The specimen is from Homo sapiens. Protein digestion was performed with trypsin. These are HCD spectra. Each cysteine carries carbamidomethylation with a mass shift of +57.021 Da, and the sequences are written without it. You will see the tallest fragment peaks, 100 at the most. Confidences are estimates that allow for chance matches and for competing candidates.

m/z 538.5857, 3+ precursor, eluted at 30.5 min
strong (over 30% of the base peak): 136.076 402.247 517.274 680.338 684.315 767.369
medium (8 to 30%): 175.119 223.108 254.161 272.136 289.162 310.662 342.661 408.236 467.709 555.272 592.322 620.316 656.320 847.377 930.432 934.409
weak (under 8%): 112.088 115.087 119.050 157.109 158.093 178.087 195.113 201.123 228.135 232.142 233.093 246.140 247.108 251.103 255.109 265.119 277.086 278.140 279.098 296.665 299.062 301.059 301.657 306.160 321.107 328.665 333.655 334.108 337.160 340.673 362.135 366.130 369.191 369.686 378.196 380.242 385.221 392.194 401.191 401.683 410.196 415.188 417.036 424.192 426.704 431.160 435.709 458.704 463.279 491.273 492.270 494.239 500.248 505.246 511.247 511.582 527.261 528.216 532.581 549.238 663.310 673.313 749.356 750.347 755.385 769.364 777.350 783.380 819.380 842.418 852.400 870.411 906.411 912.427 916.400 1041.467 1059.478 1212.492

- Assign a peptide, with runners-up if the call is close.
  RPPGM(ox)EYSYDINR [firm]

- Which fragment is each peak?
  175.119 (y1), 289.162 (y2), 402.247 (y3), 517.274 (y4), 680.338 (y5), 340.673 (y5 2+), 767.369 (y6), 930.432 (y7), 1059.478 (y8), 254.161 (b2), 408.236 (b4), 555.272 (b5), 278.140 (b5 2+), 684.315 (b6), 342.661 (b6 2+), 847.377 (b7), 424.192 (b7 2+), 934.409 (b8), 467.709 (b8 2+), 549.238 (b9 2+), 1212.492 (b10), 157.109 (y1-H2O), 158.093 (y1-NH3), 272.136 (y2-NH3), 385.221 (y3-NH3), 500.248 (y4-NH3), 663.310 (y5-NH3), 749.356 (y6-H2O), 750.347 (y6-NH3), 912.427 (y7-H2O), 1041.467 (y8-H2O), 491.273 (b5-CH4SO), 620.316 (b6-CH4SO), 333.655 (b6-H2O 2+), 783.380 (b7-CH4SO), 415.188 (b7-H2O 2+), 870.411 (b8-CH4SO), 916.400 (b8-H2O), 458.704 (b8-H2O 2+), 380.242 (a4), 656.320 (a6), 819.380 (a7), 906.411 (a8), 532.581 (precursor-H2O 3+), 195.113 (int. PP), 223.108 (int. YS-CO), 228.135 (int. IN), 233.093 (int. YS-H2O), 251.103 (int. YS), 277.086 (int. M(ox)E), 279.098 (int. YD), 334.108 (int. GM(ox)E), 366.130 (int. SYD), 431.160 (int. PGM(ox)E), 528.216 (int. PPGM(ox)E), 112.088 (imm(R-NH3)), 136.076 (imm(Y))

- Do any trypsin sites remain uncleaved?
  Missed sites: 0.

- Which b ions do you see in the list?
  b2, b4, b5, b6, b7, b8, b9 and b10.